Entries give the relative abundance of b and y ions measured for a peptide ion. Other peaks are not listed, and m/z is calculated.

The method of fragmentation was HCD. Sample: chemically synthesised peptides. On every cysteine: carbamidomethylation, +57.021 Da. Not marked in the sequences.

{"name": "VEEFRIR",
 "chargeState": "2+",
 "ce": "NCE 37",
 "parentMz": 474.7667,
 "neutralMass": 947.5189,
 "mzs": [175.119,229.118,288.203,296.190,358.161,360.711,444.304,591.373,720.415,774.414,849.458],
 "intensities": [100,24,7,28,10,14,6,9,18,15,10],
 "ann": ["y1","b2","y2","y4^2","b3","y5^2","y3","y4","y5","b6","y6"]}

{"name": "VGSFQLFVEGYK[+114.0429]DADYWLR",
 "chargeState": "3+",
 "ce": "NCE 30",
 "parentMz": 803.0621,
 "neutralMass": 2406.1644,
 "mzs": [157.097,175.119,244.129,288.203,474.282,590.791,632.340,637.346,672.323,700.833,752.373,765.355,779.409,814.889,823.410,888.423,938.437,944.965,1154.555,1180.575,1400.659,1529.702],
 "intensities": [35,28,34,10,17,42,14,42,23,15,36,27,16,19,37,60,100,29,16,33,38,29],
 "ann": ["b2","y1","b3","y2","y3","y8^2","b6","y4","y9^2","y10^2","y5","y11^2","b7","y12^2","y6","y13^2","y7","y14^2","y18^2","y8","y10","y11"]}

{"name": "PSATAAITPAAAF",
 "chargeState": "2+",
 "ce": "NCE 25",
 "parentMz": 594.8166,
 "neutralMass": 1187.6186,
 "mzs": [166.086,237.123,256.129,308.160,357.177,428.214,476.250,499.251,577.298,612.335,713.383,881.473,952.510,1023.547],
 "intensities": [97,46,6,4,7,9,62,57,100,69,75,32,53,30],
 "ann": ["y1","y2","b3","y3","b4","b5","y5","b6","y6","b7","b8","b10","b11","b12"]}

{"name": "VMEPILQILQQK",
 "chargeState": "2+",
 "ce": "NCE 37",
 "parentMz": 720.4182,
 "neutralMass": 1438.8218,
 "mzs": [147.113,231.116,275.171,360.159,403.230,457.212,516.314,540.842,570.296,629.398,683.380,757.457,870.541,983.625,1080.678,1209.720,1340.761],
 "intensities": [14,100,28,17,29,5,82,16,4,58,2,49,84,20,68,11,3],
 "ann": ["y1","b2","y2","b3","y3","b4","y4","y9^2","b5","y5","b6","y6","y7","y8","y9","y10","y11"]}

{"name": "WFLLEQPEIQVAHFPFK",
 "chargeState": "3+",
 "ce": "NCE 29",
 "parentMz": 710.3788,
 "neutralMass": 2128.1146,
 "mzs": [147.113,294.181,334.155,391.234,423.237,447.239,487.266,538.302,543.808,560.323,608.330,656.856,675.361,689.366,720.885,746.398,785.407,817.424,841.949,845.467,898.491,972.025,973.525,1043.520,1086.609,1215.652,1312.705,1440.763,1569.806],
 "intensities": [7,5,64,38,1,26,2,18,9,1,2,100,13,7,23,29,34,6,52,20,83,21,25,2,15,7,97,5,6],
 "ann": ["y1","y2","b2","y3","y7^2","b3","y8^2","y4","y9^2","b4","y10^2","y11^2","y5","b5","y12^2","y6","y13^2","b6","y14^2","y7","y15^2","y16^2","y8","b8","y9","y10","y11","y12","y13"]}

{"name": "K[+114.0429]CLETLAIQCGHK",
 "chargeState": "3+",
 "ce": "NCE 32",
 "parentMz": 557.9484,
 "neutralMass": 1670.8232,
 "mzs": [147.113,284.172,341.193,371.687,403.176,407.205,463.747,501.224,516.260,629.282,645.302,742.366,746.350,813.404,859.434,926.488,930.471,1027.535],
 "intensities": [30,10,16,21,14,17,7,43,11,69,21,88,67,100,32,12,39,10],
 "ann": ["y1","y2","y3","y6^2","b2","y7^2","y8^2","y4","b3","y5","b4","y6","b5","y7","b6","y8","b7","y9"]}

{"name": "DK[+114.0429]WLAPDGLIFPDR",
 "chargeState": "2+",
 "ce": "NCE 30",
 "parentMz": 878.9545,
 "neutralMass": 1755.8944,
 "mzs": [175.119,290.146,358.172,387.199,499.241,534.267,544.251,550.790,612.325,647.351,657.336,700.372,728.373,817.457,932.484,1029.536,1100.573,1110.558,1213.658,1223.642,1370.710,1399.737],
 "intensities": [9,1,15,18,2,15,27,1,3,5,18,4,27,22,3,100,58,2,28,2,1,19],
 "ann": ["y1","y2","b2","y3","b8^2","y4","b3","y10^2","b10^2","y5","b4","y12^2","b5","y7","y8","y9","y10","b9","y11","b10","b11","y12"]}

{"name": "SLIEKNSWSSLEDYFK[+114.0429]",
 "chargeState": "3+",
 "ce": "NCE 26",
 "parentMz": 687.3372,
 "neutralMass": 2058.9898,
 "mzs": [201.123,261.156,314.207,386.714,408.224,443.250,464.724,479.753,508.240,523.269,551.756,566.785,571.287,623.327,644.796,685.388,686.314,745.362,772.420,809.381,815.357,826.894,873.902,900.428,928.441,930.444,958.499,1015.473,1045.531,1102.505,1132.563,1245.647,1288.584,1375.616,1489.717],
 "intensities": [67,100,15,1,63,7,8,10,5,9,5,4,22,3,2,4,33,15,22,10,53,5,30,4,26,83,17,32,13,41,12,3,2,2,5],
 "ann": ["b2","y1","b3","b7^2","y2","b4","y6^2","b8^2","y7^2","b9^2","y8^2","b10^2","y3","b11^2","y9^2","b6","y4","b13^2","b7","y12^2","y5","b14^2","y13^2","b15^2","y6","y14^2","b8","y7","b9","y8","b10","b11","y9","y10","b13"]}

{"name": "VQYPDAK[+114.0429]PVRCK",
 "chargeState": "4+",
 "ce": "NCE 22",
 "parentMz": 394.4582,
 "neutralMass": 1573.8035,
 "mzs": [147.113,228.134,324.852,330.187,363.194,391.198,395.545,449.899,451.255,463.245,486.774,488.250,492.586,544.287,592.814,603.277,659.366,674.346],
 "intensities": [2,49,29,57,1,35,96,67,24,4,50,7,6,43,100,8,29,5],
 "ann": ["y1","b2","y7^3","y5^2","y8^3","b3","y9^3","y10^3","y6^2","y3","y7^2","b4","y11^3","y8^2","y9^2","b5","y5","y10^2"]}

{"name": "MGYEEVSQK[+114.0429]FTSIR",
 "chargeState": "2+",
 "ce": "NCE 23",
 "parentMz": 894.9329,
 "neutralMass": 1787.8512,
 "mzs": [175.119,189.069,288.203,352.133,375.235,476.283,481.175,610.218,623.351,709.286,719.370,796.318,800.902,829.413,865.489,924.377,993.548,1080.580,1166.515,1179.648,1308.691,1313.583,1414.631,1437.733,1501.663,1614.747],
 "intensities": [27,3,9,9,27,29,17,24,36,32,15,9,16,13,28,8,23,100,17,32,19,11,10,5,5,7],
 "ann": ["y1","b2","y2","b3","y3","y4","b4","b5","y5","b6","y11^2","b7","y12^2","y13^2","y6","b8","y7","y8","b9","y9","y10","b10","b11","y11","b12","b13"]}

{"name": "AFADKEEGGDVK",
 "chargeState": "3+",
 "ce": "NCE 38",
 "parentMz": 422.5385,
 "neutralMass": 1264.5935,
 "mzs": [147.113,219.113,246.181,361.208,418.230,431.219,475.251,488.733,524.251,604.294,733.336,861.431,976.458],
 "intensities": [75,21,100,4,5,7,26,4,3,25,30,6,3],
 "ann": ["y1","b2","y2","y3","y4","y8^2","y5","y9^2","y10^2","y6","y7","y8","y9"]}

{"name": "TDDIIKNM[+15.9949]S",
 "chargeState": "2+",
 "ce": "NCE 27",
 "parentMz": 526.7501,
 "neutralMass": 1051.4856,
 "mzs": [106.050,217.082,253.085,332.109,367.128,400.711,445.193,474.229,495.223,558.277,608.307,686.372,721.391,800.415,836.418,947.450,951.445],
 "intensities": [2,58,6,90,15,2,27,5,53,5,100,2,25,9,60,2,13],
 "ann": ["y1","b2","y2","b3","y3","b7^2","b4","b8^2","y4","b5","y5","b6","y6","b7","y7","b8","y8"]}

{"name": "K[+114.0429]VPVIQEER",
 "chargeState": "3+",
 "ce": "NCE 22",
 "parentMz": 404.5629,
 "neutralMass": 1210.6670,
 "mzs": [175.119,220.137,281.135,304.162,326.213,337.677,342.214,390.242,433.204,435.738,439.266,538.335,561.263,651.419,674.347,773.415,870.468],
 "intensities": [6,7,9,15,2,15,28,2,49,39,13,96,100,19,44,6,5],
 "ann": ["y1","b3^2","y4^2","y2","b5^2","y5^2","b2","b6^2","y3","y7^2","b3","b4","y4","b5","y5","y6","y7"]}

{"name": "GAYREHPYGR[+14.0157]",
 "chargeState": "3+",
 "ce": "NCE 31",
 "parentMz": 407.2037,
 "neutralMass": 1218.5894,
 "mzs": [129.066,189.135,246.156,253.640,357.670,406.196,409.219,448.230,464.741,506.272,546.273,577.273,581.791,643.331,714.332],
 "intensities": [6,19,29,90,12,1,100,11,10,88,20,20,1,3,44],
 "ann": ["b2","y1","y2","y4^2","b6^2","b7^2","y3","b4","y7^2","y4","y8^2","b5","y9^2","y5","b6"]}